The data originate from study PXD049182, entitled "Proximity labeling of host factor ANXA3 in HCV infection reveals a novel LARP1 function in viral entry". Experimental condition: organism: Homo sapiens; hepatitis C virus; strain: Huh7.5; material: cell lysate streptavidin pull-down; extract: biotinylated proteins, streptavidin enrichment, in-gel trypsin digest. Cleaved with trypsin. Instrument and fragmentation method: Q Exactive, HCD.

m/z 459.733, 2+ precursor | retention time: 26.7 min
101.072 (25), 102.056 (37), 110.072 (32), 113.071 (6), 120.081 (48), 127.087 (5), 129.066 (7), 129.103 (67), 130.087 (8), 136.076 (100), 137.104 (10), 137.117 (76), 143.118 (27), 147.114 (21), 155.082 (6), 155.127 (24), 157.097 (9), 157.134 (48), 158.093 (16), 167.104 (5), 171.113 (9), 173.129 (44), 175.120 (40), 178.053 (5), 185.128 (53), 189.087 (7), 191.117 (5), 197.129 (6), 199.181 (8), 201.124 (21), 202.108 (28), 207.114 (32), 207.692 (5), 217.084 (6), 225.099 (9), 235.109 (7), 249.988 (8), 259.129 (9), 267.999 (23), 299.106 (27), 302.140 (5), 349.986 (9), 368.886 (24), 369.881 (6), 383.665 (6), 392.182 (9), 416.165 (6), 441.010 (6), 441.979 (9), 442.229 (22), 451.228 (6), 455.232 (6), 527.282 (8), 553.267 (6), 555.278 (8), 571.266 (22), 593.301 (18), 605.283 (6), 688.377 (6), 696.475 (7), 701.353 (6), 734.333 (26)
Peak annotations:
m/z 102.056: immonium E
m/z 136.076: immonium Y
m/z 157.134: a2
m/z 185.128: b2
m/z 442.229: y4
m/z 553.267: y5-H2O
m/z 571.266: y5
m/z 605.283: b6
m/z 734.333: b7
Call: ALYEAGER(+10.01)
Estimated probability: 75%
Runners-up: none of these (25%)